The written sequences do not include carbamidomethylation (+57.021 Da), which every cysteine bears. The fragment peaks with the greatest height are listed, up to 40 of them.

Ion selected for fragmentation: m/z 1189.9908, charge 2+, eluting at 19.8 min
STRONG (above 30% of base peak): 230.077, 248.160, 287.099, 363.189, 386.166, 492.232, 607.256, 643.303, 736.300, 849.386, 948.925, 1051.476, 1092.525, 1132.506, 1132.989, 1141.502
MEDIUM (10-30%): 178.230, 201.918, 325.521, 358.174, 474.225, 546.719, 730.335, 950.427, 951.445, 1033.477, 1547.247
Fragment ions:
y2 248.16
y3 363.19
y4 492.23
y5 607.26
y6 736.30
y7 849.39
y8 950.43
y9 1051.48
b2 230.08
b3 287.10
b4 386.17
b6 643.30
b7 730.34
y4-H2O 474.23
y9-H2O 1033.48
a4 358.17
ID: NDGVKESS(+79.97)ESTNTTIEDEDTK
Posterior probability: 45%
Lower-ranked matches: NDGVKESSES(+79.97)TNTTIEDEDTK (confidence 35%); NDGVKESSEST(+79.97)NTTIEDEDTK (confidence 15%)
The fragments leave the site open.
Protein's organism: Mus musculus

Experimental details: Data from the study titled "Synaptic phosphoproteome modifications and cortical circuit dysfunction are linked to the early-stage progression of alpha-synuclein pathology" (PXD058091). Sample: Mus musculus. Sample details: strain: C57; material: sensorimotor cortex homogenate; treatment: monomeric alpha-synuclein (control); time: 3 months post-injection; extract: phosphopeptide enrichment (PolyMAC). The digesting enzyme was trypsin. Fragment spectra were generated by HCD and measured on Orbitrap Fusion Lumos.